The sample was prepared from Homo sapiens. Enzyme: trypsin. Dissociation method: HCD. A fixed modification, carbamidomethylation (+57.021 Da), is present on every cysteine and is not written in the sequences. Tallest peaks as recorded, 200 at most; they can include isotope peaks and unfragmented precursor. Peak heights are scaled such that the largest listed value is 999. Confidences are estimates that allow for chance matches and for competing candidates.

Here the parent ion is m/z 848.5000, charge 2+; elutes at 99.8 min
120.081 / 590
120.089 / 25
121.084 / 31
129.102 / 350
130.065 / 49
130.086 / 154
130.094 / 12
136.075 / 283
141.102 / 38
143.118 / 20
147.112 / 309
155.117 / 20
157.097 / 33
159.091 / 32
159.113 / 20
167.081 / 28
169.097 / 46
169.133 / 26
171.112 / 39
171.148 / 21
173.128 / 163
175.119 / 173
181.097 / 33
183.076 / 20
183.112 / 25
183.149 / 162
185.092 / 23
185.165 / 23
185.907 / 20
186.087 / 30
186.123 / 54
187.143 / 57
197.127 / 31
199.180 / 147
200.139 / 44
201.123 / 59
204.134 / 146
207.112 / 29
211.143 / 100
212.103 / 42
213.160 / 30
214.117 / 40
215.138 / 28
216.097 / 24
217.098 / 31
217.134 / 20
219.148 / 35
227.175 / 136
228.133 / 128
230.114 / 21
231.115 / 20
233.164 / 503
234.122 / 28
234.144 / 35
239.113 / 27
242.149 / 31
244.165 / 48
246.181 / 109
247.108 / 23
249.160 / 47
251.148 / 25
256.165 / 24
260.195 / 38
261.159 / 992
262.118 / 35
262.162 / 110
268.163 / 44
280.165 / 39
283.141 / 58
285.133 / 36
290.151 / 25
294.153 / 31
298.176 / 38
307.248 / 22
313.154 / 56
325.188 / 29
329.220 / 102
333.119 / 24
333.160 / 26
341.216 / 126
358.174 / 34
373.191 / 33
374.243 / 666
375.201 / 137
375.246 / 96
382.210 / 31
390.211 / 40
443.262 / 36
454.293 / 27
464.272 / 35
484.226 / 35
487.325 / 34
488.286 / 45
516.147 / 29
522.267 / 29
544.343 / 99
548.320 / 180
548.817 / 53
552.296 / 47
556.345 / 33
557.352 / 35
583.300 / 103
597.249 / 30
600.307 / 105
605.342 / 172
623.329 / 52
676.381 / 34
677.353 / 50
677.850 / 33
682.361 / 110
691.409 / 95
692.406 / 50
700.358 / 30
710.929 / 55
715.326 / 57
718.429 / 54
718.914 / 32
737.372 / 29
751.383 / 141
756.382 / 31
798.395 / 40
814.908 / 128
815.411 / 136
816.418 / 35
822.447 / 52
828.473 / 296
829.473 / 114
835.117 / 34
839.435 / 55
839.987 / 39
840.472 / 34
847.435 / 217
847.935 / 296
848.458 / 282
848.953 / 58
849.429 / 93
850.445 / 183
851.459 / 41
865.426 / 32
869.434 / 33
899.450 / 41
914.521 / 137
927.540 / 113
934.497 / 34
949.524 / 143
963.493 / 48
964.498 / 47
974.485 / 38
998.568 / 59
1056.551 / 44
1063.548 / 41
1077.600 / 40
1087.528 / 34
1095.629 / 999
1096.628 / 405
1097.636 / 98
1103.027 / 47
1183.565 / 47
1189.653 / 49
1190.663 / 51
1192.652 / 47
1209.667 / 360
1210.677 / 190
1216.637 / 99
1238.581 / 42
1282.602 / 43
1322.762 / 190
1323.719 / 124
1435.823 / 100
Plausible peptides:
- FLLLNPAVHFAQVVK: near certain, 99%
Molecular formula: C83H130N20O18; Calculated monoisotopic mass: 1694.9872 Da; Error: -1.0 ppm; Intensity explained: 56%; Bond coverage: 12 of 14
Fragment ions: 120.081 imm. F; 121.084 imm. F 13C; 129.102 y(1)-H2O; 130.086 y(1)-NH3; 141.102 internal PA-CO; 143.118 internal AV-CO; 147.112 y(1); 169.097 internal PA; 171.112 internal AV; 199.180 internal LL-CO; 200.139 internal LN-CO; 212.103 internal NP; 227.175 internal LL; 228.133 internal LN; 233.164 a(2); 246.181 y(2); 261.159 b(2); 262.162 b(2) 13C; 268.163 internal PAV; 283.141 internal NPA; 285.133 internal HF; 325.188 internal LNP; 341.216 internal LLN; 374.243 b(3); 375.246 b(3) 13C; 382.210 internal NPAV; 464.272 y(8)^2+; 484.226 internal HFAQ; 487.325 b(4); 544.343 y(5); 548.320 y(10)^2+; 548.817 y(10)^2+ 13C; 605.342 y(11)^2+; 623.329 internal PAVHFA; 676.381 b(12)^2+; 691.409 y(6); 718.429 y(13)^2+; 828.473 y(7); 829.473 y(7) 13C; 839.987 p-NH3^2+; 927.540 y(8); 998.568 y(9); 1095.629 y(10); 1096.628 y(10) 13C; 1097.636 y(10) 13C2; 1192.652 y(11)-NH3; 1209.667 y(11); 1210.677 y(11) 13C; 1322.762 y(12); 1435.823 y(13)